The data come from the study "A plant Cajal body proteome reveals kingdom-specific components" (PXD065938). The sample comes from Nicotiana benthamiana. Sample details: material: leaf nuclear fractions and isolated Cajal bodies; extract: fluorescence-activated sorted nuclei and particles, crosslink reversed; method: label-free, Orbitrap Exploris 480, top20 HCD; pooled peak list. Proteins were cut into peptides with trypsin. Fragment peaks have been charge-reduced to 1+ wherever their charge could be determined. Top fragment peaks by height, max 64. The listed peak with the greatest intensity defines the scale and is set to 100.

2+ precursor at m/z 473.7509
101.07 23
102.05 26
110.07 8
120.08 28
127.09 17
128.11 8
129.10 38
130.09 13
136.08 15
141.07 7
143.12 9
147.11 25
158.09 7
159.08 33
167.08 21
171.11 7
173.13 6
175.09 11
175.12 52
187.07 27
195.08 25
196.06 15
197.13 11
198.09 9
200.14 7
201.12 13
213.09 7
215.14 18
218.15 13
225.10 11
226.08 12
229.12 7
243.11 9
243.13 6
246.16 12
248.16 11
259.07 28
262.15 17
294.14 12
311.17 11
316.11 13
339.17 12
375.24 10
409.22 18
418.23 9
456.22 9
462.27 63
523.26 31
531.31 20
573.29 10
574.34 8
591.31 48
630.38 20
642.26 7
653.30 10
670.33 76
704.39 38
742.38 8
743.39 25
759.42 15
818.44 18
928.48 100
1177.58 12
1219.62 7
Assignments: 175.12 = y1+ | 262.15 = y2+ | 375.24 = y3+ | 462.27 = y4+ | 591.31 = y5+ | 704.39 = y6+ | 818.44 = y7+ | 243.11 = b2+ | 158.09 = y1-NH3+ | 573.29 = y5-H2O+ | 225.10 = b2-H2O+ | 226.08 = b2-NH3+ | 339.17 = b3-NH3+ | 101.07 = a1+ | 102.05 = imm(E)
Top hit: QNLESLSR
Confidence in the match: 99%
Alternative assignments: none close
Precursor mass error: -0.8 ppm | Cleavages seen: 7 of 7 | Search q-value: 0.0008 | Residues the ladder does not order: none